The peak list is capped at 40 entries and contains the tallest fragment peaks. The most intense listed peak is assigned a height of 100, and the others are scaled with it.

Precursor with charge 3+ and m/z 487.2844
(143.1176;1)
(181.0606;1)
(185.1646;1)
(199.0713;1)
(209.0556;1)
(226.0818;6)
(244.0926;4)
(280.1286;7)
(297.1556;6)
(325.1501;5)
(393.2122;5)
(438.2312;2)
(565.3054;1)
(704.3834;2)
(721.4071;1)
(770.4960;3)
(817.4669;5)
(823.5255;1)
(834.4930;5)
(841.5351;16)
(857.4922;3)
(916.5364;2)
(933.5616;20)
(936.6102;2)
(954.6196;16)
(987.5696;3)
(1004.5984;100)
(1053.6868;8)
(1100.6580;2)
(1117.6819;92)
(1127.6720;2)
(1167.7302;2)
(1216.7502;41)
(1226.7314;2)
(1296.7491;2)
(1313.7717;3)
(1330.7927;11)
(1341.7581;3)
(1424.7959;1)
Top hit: ENVLAVIRNIRY
Probability correct: 99%
Competing matches: none
Mods: none
Elemental formula: C65H110N20O18
Calculated mass: 1458.8307 Da
Mass error: +0.5 ppm
Share of listed intensity explained: 78%
Taxon: Homo sapiens
Measured neutral mass: 1458.831 Da
Ions assigned:
  1004.5984 y(8)
  1117.6819 y(9)
  1216.7502 y(10)
  933.5616 y(7)
  1330.7927 y(11)
  226.0818 b(2)-H2O
  325.1501 b(3)-H2O
  817.4669 y(6)-NH3
  834.4930 y(6)
  244.0926 b(2)
  987.5696 y(8)-NH3
  1313.7717 y(11)-NH3
  916.5364 y(7)-NH3
  1100.6580 y(9)-NH3
  704.3834 y(5)-NH3
  438.2312 b(4)-H2O
  565.3054 y(4)
  721.4071 y(5)

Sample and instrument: Organism(s): Homo sapiens. Experimental condition: strain: C1R.B*07:02; material: B-lymphoblastoid cells; genotype: transfected with HLA-B*07:02; treatment: uninfected; extract: HLA class I peptides immunopurified with W6/32 antibody; fraction: pool 7. Protease: none. The mass spectrometer used for acquisition was Q Exactive.